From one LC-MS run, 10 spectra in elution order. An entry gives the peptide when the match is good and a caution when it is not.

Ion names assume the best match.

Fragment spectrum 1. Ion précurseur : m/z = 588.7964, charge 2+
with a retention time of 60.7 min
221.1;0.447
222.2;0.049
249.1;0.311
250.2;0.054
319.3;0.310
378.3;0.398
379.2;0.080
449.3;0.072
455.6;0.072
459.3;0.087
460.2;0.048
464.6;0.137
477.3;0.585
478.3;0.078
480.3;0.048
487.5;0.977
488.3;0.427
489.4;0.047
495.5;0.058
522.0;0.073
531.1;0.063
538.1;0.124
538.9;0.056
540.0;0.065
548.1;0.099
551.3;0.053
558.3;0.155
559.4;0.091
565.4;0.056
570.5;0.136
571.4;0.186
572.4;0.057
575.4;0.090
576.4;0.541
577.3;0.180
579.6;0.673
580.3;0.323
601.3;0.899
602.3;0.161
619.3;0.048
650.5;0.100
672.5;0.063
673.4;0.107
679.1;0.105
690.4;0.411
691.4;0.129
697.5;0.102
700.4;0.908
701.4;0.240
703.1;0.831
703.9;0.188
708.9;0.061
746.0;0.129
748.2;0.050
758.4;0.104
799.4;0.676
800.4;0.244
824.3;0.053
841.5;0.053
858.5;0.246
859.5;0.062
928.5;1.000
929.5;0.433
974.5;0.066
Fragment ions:
  928.5 y9
  700.4 y7
  601.3 y6
  799.4 y8
  579.6 parent-H2O^2
  477.3 b4
  576.4 b5
  221.1 a2
  929.5 y9 isotope
  690.4 b6
  378.3 b3
  249.1 b2
  319.3 y3
  858.5 b8
  800.4 y8 isotope
  701.4 y7 isotope
  577.3 b5 isotope
  602.3 y6 isotope
  558.3 b5-H2O
  691.4 b6 isotope
  673.4 b6-NH3
  459.3 b4-H2O
  379.2 b3 isotope
  478.3 b4 isotope
  449.3 a4
  672.5 b6-H2O
  859.5 b8 isotope
  841.5 b8-NH3
First choice: TFEVVNPAN[+0.9840]GK (prob. 0.90)
Elemental formula: C52H81N13O18

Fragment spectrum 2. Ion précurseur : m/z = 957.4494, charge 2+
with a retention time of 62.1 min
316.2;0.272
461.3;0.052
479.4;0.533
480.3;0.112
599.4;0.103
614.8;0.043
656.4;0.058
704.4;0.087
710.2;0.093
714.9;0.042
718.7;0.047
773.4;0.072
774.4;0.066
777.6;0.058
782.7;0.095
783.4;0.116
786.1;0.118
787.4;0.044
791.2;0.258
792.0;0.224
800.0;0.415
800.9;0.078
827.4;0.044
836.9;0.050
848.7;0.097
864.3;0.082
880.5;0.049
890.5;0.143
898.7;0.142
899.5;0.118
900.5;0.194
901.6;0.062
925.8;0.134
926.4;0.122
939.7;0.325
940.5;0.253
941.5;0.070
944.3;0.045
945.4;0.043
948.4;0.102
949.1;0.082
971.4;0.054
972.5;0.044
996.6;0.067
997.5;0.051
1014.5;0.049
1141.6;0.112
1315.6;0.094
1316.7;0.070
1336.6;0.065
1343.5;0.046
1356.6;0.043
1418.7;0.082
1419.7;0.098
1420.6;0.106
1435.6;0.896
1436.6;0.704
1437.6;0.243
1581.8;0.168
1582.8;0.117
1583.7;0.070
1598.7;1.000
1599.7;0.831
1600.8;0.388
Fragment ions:
  1598.7 b14
  1435.6 b13
  1599.7 b14 isotope
  1436.6 b13 isotope
  479.4 y4
  800.0 b14^2
  316.2 y3
  900.5 y8
  1581.8 b14-NH3
  926.4 b8-NH3
  1582.8 b14-NH3 isotope
  480.3 y4 isotope
  1141.6 y11
  599.4 b5
  948.4 parent-H2O^2
  848.7 b15^2
  1315.6 y12
  1418.7 b13-NH3
  773.4 b6
  1316.7 y12 isotope
  996.6 b9-H2O
  1336.6 b12
  901.6 y8 isotope
  971.4 y9
  461.3 y4-H2O
  1014.5 b9
  827.4 y15-H2O^2
First choice: NQNNQC[+71.0371]GIANHAVYPTV (prob. 0.70)

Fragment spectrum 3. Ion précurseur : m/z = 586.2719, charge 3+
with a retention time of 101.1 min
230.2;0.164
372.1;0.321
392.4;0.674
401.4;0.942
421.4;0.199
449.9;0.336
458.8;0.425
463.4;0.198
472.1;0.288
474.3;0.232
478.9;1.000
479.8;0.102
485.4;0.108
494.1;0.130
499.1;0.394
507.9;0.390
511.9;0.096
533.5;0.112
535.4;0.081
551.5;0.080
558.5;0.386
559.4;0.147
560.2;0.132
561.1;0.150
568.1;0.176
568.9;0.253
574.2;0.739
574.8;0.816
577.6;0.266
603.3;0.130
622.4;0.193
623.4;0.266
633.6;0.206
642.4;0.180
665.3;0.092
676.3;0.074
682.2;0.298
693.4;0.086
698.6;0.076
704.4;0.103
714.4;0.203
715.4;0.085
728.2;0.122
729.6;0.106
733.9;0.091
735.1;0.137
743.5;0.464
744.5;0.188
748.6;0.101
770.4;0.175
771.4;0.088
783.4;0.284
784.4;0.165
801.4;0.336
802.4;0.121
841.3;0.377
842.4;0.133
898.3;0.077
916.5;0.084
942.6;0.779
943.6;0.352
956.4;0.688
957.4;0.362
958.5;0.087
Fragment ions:
  478.9 b7^2
  401.4 y7^2
  956.4 b7
  458.8 y8^2
  841.3 b6
  957.4 b7 isotope
  801.4 y7
  623.4 b4
  568.9 b9-H2O^2
  474.3 y4
  421.4 b6^2
  642.4 b10^2
  568.1 y10^2
  770.4 b5
  735.1 b12^2
  842.4 b6 isotope
  603.3 y5
  802.4 y7 isotope
  704.4 y6
  771.4 b5 isotope
  916.5 y8
  898.3 y8-H2O
  698.6 y12^2
First choice: [+57.0215]-FRDFFADPTENANR (prob. 0.65)

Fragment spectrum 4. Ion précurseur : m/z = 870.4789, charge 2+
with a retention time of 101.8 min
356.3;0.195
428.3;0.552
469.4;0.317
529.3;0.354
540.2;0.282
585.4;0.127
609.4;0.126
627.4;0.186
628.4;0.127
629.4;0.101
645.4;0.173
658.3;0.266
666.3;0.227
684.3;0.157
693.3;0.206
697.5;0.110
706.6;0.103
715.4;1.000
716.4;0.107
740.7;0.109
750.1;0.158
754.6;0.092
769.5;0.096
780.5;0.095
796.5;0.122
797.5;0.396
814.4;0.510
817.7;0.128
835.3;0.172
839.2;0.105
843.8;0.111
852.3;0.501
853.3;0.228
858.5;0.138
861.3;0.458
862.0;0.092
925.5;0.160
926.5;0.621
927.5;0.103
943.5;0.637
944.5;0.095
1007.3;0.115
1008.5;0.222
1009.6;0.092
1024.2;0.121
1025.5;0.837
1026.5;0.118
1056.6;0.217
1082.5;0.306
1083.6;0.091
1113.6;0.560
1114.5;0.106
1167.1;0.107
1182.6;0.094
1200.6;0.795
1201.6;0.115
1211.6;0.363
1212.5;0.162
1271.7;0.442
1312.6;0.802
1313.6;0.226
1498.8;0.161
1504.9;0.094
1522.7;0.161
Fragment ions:
  715.4 y7
  1025.5 b10
  1312.6 b13
  1200.6 y12
  943.5 y9
  926.5 b9
  1113.6 y11
  428.3 y4
  814.4 y8
  861.3 parent-H2O^2
  1271.7 y13
  797.5 b8
  1211.6 b12
  529.3 y5
  469.4 b4
  1082.5 b11
  540.2 b5
  658.3 y6
  666.3 b7-H2O
  1313.6 b13 isotope
  1008.5 b10-NH3
  1056.6 y10
  356.3 b3
  627.4 b6
  1212.5 b12 isotope
  1498.8 y15
  1522.7 b15
  925.5 y9-H2O
  750.1 y15^2
  684.3 b7
  609.4 b6-H2O
  1026.5 b10 isotope
  1201.6 y12 isotope
  716.4 y7 isotope
  1114.5 y11 isotope
  927.5 b9 isotope
  769.5 a8
  944.5 y9 isotope
  1504.9 b15-H2O
  1009.6 b10-NH3 isotope
  1083.6 b11 isotope
First choice: [+57.0215]-IANLASGLEVGETPIAK (prob. 0.75)

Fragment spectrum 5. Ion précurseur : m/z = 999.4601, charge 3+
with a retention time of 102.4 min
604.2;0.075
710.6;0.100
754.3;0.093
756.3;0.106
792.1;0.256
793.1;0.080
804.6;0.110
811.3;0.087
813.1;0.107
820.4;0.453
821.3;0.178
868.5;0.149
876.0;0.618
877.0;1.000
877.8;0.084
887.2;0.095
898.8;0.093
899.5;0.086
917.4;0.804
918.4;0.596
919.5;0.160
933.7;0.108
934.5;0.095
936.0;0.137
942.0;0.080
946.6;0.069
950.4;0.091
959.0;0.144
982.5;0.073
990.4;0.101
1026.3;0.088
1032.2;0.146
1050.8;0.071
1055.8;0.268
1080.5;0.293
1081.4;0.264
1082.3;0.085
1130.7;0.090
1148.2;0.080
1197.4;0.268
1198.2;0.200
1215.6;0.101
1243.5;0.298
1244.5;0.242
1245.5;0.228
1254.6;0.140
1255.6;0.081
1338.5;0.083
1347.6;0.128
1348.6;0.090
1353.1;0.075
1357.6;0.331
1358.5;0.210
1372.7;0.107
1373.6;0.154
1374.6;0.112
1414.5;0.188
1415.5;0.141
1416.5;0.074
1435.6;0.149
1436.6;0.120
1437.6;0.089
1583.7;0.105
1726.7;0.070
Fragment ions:
  877.0 y15^2
  917.4 y8
  918.4 y8 isotope
  820.4 y7
  1357.6 b12
  1243.5 y10
  1080.5 y9
  1197.4 y21^2
  1055.8 y18^2
  792.1 y13^2
  1358.5 b12 isotope
  1414.5 b13
  821.3 y7 isotope
  959.0 b17^2
  1415.5 b13 isotope
  1254.6 y22^2
  1347.6 y24^2
  1372.7 y11
  813.1 b15^2
  756.3 b14^2
  887.2 b8
  754.3 b7-H2O
  899.5 y8-H2O
  604.2 b5
  982.5 y17-H2O^2
First choice: C[+57.0215]E[+14.0157]GENPADKDNIGPIEYYPQGGFHFK (prob. 0.60); else C[+57.0215]EGE[+14.0157]NPADKDNIGPIEYYPQGGFHFK (prob. 0.25)
Same sequence; the site is what is uncertain.

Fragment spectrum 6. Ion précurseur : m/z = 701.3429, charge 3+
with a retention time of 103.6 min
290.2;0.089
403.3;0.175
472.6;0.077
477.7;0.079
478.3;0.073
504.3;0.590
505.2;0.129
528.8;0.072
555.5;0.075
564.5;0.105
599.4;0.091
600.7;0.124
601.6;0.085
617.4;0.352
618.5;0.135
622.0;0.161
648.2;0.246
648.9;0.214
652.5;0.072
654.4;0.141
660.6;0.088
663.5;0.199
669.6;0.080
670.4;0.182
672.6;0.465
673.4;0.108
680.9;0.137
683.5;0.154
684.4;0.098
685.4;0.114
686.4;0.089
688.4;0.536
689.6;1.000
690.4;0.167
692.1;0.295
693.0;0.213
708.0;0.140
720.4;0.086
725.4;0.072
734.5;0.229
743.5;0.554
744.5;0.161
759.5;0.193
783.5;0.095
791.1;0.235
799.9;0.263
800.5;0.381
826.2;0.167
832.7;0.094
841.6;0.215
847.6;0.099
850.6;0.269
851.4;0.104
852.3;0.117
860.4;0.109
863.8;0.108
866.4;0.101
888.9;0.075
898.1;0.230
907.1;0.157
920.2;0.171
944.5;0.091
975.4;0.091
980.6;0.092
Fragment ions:
  504.3 y4
  743.5 b15^2
  688.4 y6
  672.6 b13^2
  617.4 y5
  850.6 b17^2
  799.9 b16^2
  791.1 b16-H2O^2
  898.1 b18-H2O^2
  734.5 b15-H2O^2
  841.6 b17-H2O^2
  663.5 b13-H2O^2
  759.5 y7
  670.4 y6-H2O
  403.3 y3
  622.0 b12^2
  907.1 b18^2
  708.0 b14^2
  618.5 y5 isotope
  505.2 y4 isotope
  860.4 y8
  564.5 b11^2
  866.4 y16^2
  783.5 b7
  980.6 y18^2
  599.4 y5-H2O
  290.2 y2
  660.6 y13^2
  555.5 b11-H2O^2
  478.3 b9^2
  528.8 b10^2
First choice: AADLFHQN[+0.9840]GTADTAALTLDR (prob. 0.90)
Elemental formula: C89H140N26O33

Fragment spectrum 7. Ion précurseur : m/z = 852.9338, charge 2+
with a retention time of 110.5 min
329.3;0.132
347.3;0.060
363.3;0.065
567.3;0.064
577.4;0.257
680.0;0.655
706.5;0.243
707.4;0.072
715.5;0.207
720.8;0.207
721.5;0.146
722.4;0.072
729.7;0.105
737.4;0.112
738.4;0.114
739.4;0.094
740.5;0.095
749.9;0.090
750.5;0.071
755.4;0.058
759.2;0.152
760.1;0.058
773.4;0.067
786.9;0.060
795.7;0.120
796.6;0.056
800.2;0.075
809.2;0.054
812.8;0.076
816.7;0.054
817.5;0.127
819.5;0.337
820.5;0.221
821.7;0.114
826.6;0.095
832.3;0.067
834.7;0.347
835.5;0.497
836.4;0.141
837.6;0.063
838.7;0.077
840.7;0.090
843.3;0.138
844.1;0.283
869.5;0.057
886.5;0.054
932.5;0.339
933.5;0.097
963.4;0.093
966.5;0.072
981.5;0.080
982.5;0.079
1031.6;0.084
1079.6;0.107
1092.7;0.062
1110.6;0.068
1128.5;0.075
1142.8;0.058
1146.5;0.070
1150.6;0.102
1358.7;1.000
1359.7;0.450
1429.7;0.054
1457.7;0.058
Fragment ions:
  1358.7 y12
  680.0 y12^2
  1359.7 y12 isotope
  932.5 y8
  819.5 y7
  844.1 parent-H2O^2
  577.4 y5
  706.5 y6
  820.5 y7 isotope
  715.5 y13^2
  759.2 y14^2
  329.3 b4-H2O
  933.5 y8 isotope
  1031.6 y9
  981.5 b10-H2O
  1128.5 b11
  707.4 y6 isotope
  1146.5 y10
  1110.6 b11-H2O
  773.4 b8
  363.3 y3
  347.3 b4
  1457.7 b14
  755.4 b8-H2O
  886.5 b9
First choice: STSAPDDVILETIDTK (prob. 0.99)
Elemental formula: C72H121N17O30

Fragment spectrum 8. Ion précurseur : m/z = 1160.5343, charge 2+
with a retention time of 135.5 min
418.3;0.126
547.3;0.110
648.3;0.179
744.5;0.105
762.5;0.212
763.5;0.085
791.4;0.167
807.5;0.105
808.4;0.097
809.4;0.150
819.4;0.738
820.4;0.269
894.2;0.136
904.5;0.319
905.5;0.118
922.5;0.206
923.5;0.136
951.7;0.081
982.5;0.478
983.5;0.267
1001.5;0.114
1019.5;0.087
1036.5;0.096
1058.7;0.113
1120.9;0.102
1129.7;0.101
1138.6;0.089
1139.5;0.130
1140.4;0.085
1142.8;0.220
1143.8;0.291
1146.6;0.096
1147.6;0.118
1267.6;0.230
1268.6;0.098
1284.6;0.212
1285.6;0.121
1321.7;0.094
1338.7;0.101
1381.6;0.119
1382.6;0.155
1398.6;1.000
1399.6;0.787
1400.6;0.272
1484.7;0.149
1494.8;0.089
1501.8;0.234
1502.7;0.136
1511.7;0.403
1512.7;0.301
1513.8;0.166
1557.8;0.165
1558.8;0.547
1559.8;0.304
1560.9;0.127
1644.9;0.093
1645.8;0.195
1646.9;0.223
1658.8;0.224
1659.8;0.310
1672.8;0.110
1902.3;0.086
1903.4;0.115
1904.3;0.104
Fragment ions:
  1398.6 y12
  1399.6 y12 isotope
  819.4 y8
  1558.8 b13
  982.5 y9
  1511.7 y13
  904.5 b8-H2O
  1559.8 b13 isotope
  1512.7 y13 isotope
  820.4 y8 isotope
  983.5 y9 isotope
  1501.8 b12
  1267.6 y11-NH3
  1658.8 y14
  1284.6 y11
  762.5 y7
  922.5 b8
  648.3 y6
  791.4 b7-H2O
  809.4 b7
  1484.7 b12-NH3
  894.2 y15^2
  923.5 b8 isotope
  1502.7 b12 isotope
  1139.5 y10-NH3
  418.3 y4
  1285.6 y11 isotope
  1381.6 y12-NH3
  1147.6 b10-NH3
  1058.7 y18^2
  547.3 y5
  1672.8 b14
  744.5 y7-H2O
  1338.7 b11
  1268.6 y11-NH3 isotope
  1146.6 b10-H2O
  1036.5 b9
  1321.7 b11-NH3
  1019.5 b9-NH3
  763.5 y7 isotope
  1140.4 y10-NH3 isotope
  951.7 y16^2
First choice: GFTLDQFINQC[+71.0371]YGNTEDVGK (prob. 0.75)

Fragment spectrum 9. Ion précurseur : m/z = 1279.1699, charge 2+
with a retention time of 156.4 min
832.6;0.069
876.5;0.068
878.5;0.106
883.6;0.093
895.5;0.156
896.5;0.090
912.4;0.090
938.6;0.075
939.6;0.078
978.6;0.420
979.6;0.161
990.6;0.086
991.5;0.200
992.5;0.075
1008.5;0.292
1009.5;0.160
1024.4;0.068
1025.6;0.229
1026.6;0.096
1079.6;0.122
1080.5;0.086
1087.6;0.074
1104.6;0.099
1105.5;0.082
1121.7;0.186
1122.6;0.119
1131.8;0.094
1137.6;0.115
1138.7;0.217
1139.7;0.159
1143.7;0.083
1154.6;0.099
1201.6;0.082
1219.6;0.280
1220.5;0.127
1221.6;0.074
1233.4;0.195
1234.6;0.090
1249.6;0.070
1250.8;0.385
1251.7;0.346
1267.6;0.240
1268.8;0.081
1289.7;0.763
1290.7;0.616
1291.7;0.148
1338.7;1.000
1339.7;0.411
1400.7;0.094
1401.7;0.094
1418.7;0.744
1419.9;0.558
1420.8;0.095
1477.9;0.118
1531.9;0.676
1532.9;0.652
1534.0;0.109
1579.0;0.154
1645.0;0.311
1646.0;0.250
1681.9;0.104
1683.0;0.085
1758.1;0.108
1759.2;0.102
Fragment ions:
  1289.7 y11
  1418.7 y12
  1531.9 y13
  1532.9 y13 isotope
  1290.7 y11 isotope
  1419.9 y12 isotope
  978.6 y8
  1645.0 y14
  1008.5 b8-NH3
  1646.0 y14 isotope
  1267.6 b10
  1025.6 b8
  1138.7 b9
  1121.7 b9-NH3
  979.6 y8 isotope
  1009.5 b8-NH3 isotope
  1139.7 b9 isotope
  895.5 b7-NH3
  1579.0 b13
  1079.6 y9
  1122.6 b9-NH3 isotope
  1477.9 b12
  1758.1 y15
  1759.2 y15 isotope
  1026.6 b8 isotope
  896.5 b7-NH3 isotope
  912.4 b7
  1080.5 y9 isotope
  1268.8 b10 isotope
  1249.6 b10-H2O
First choice: LYNMNYLILEPLTPYTDILEK with an M+1 precursor (prob. 0.90)
Elemental formula: C120H186N24O35S

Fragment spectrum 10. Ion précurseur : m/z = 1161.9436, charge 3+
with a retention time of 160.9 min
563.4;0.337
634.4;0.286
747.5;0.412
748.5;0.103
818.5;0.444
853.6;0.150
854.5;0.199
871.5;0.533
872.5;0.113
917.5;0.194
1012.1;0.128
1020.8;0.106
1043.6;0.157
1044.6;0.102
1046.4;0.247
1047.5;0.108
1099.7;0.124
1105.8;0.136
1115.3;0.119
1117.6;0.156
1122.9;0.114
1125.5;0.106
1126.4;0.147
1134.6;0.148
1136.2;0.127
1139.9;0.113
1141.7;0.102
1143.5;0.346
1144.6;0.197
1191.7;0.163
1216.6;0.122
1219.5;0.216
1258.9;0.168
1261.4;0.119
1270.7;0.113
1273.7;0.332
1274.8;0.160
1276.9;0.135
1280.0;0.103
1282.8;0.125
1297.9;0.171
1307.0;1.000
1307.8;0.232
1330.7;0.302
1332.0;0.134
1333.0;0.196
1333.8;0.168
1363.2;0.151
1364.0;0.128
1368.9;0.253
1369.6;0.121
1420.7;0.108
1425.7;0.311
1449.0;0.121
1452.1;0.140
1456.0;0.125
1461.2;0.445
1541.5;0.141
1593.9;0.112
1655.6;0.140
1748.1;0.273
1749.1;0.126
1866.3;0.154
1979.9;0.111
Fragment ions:
  1307.0 y26^2
  871.5 b9
  1461.2 b31^2
  818.5 y7
  747.5 y6
  563.4 y4
  1273.7 y12
  1425.7 b30^2
  1330.7 y13
  634.4 y5
  1368.9 b29^2
  1046.4 y9
  1219.5 b26^2
  854.5 b9-NH3
  917.5 y8 or y18^2
  1297.9 y26-H2O^2
  1274.8 y12 isotope
  1363.2 y27^2
  853.6 b9-H2O
  1452.1 b31-H2O^2
  1105.8 b23^2
  1456.0 y29^2
  1099.7 b11
  1216.6 y11
  872.5 b9 isotope
  1047.5 y9 isotope
  1420.7 y28^2
  1020.8 b21^2
  748.5 y6 isotope
  1141.7 y10-H2O
First choice: ASVSEVANLPMPVVAAIDGFALGGGLEVALAC[+57.0215]DIR with an M+1 precursor (prob. 0.60); else ASVSEVAN[+0.9840]LPMPVVAAIDGFALGGGLEVALAC[+57.0215]DIR (prob. 0.30)
The 1 Da shift has two readings: isotope or deamidation.

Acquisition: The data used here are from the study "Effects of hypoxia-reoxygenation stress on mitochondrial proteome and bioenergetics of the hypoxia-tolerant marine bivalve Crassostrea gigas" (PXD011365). The sample derives from Magallana gigas. The sample: material: gill mitochondria; extract: phosphoprotein-enriched mitochondrial proteins. Protease used: trypsin. Tandem mass spectra were obtained by CID. Fragment m/z values are accurate only to about 0.5.